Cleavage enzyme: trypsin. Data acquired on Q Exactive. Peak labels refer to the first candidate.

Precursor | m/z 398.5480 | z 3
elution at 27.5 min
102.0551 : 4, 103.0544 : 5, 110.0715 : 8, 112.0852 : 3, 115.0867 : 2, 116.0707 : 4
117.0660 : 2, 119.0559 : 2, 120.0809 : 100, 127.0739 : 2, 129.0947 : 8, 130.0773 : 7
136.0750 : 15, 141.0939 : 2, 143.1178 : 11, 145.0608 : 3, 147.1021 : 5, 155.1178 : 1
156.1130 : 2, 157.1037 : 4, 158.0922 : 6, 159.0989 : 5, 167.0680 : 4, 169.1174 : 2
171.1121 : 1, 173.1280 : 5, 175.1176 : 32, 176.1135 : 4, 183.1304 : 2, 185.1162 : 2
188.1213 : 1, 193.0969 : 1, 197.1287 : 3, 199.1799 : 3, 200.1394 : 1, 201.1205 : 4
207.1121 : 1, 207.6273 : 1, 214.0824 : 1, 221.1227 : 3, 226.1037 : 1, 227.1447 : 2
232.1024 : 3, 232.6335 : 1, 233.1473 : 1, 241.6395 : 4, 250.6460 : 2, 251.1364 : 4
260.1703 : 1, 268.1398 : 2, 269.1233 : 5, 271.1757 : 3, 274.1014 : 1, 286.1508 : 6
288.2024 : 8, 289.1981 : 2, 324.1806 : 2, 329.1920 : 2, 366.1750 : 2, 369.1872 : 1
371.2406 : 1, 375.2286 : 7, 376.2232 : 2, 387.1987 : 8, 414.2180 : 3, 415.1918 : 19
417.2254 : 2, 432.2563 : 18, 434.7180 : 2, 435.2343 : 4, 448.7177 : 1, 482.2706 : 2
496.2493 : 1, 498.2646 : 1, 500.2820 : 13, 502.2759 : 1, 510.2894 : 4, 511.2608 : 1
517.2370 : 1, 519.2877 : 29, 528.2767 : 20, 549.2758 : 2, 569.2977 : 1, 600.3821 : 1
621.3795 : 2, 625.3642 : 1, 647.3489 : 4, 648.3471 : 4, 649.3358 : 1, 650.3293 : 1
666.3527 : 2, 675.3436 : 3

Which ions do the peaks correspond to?
175.1176 y1 +R, 288.2024 y2 +L, 188.1213 y3^2 +S, 432.2563 y4 +G, 519.2877 y5 +S, 666.3527 y6 +F, 286.1508 b2 +ER, 415.1918 b3 +E, 528.2767 b4 +I, 675.3436 b5 +F, 158.0922 y1-NH3, 271.1757 y2-NH3, 207.6273 y4-H2O^2, 648.3471 y6-H2O, 649.3358 y6-NH3, 268.1398 b2-H2O, 269.1233 b2-NH3, 102.0551 a1, 387.1987 a3, 500.2820 a4, 647.3489 a5, 117.0660 internal SG-CO, 145.0608 internal SG, 112.0852 R-NH3 immonium, 120.0809 F immonium

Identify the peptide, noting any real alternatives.
EREIFSGSLR (99%)

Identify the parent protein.
Very large A-kinase anchor protein (CRYBG3, Q68DQ2), residues 170 to 179.

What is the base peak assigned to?
The signal at m/z 120.0809 is annotated F immonium: the immonium ion of phenylalanine.

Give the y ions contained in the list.
y1, y2, y3, y4, y5 and y6.

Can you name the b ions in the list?
b2, b3, b4 and b5.